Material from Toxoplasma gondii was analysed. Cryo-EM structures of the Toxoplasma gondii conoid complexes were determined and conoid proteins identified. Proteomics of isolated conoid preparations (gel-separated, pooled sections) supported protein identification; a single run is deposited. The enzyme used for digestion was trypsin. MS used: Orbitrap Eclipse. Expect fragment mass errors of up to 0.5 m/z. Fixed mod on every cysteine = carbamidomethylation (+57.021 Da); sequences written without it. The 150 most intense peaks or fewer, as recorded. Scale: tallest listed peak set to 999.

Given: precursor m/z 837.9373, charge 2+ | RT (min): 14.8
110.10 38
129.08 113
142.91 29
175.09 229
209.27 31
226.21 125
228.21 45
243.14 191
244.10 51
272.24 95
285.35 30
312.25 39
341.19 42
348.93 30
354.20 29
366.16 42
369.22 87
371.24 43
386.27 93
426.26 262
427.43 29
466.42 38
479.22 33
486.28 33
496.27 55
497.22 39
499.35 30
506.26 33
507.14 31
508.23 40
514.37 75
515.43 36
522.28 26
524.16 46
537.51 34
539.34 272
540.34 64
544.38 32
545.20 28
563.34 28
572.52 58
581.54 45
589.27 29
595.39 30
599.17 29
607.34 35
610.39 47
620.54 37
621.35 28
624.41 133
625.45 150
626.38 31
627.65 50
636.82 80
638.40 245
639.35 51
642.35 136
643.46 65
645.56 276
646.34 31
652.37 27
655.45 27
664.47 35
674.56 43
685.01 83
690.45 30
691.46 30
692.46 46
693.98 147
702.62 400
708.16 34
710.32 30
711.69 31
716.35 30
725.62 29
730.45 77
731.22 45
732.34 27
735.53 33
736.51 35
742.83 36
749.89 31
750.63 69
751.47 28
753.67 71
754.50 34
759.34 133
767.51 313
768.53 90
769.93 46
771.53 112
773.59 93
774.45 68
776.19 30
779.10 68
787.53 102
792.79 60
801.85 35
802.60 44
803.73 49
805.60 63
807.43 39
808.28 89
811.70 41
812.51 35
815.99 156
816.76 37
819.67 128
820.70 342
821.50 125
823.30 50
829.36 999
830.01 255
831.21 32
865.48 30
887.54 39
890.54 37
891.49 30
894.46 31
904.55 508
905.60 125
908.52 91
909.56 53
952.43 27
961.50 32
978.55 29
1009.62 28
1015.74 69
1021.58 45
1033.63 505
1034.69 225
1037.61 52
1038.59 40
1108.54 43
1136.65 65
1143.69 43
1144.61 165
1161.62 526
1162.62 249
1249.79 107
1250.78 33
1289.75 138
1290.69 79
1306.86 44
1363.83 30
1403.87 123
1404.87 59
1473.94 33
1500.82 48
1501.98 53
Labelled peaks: 175.09 = y1+; 312.25 = y2+; 426.26 = y4+; 539.34 = y5+; 638.40 = y6+; 767.51 = y7+; 904.55 = y8+; 1033.63 = y9+; 1161.62 = y10+; 1289.75 = y11+; 645.56 = y11++; 1403.87 = y12+; 702.62 = y12++; 787.53 = y14++; 272.24 = b3+; 386.27 = b4+; 514.37 = b5+; 642.35 = b6+; 771.53 = b7+; 908.52 = b8+; 1037.61 = b9+; 1136.65 = b10+; 1249.79 = b11+; 1306.86 = b12+; 1363.83 = b13+; 1500.82 = b14+; 522.28 = y5-NH3+; 1143.69 = y10-H2O+; 1144.61 = y10-NH3+; 496.27 = b5-H2O+; 624.41 = b6-H2O+; 890.54 = b8-H2O+; 486.28 = a5+; 369.22 = y3+ or b4-NH3+; 625.45 = b6-NH3+ or b11++; 829.36 = precursor-H2O++; 110.10 = immonium H; 427.43 = y4+ iso1; 540.34 = y5+ iso1; 639.35 = y6+ iso1; 643.46 = b6+ iso1; 768.53 = y7+ iso1; 905.60 = y8+ iso1; 909.56 = b8+ iso1; 1034.69 = y9+ iso1; 1038.59 = b9+ iso1; 1162.62 = y10+ iso1; 1250.78 = b11+ iso1; 1290.69 = y11+ iso1; 1404.87 = y12+ iso1; 1501.98 = b14+ iso1
Putative IDs: {"TGINKQEHEVLGGHR": "99%"}
Protein match: Uncharacterized protein (TGME49_232780, S8F2L4); Residues: 281-295; Residues the ladder does not order: G2-I3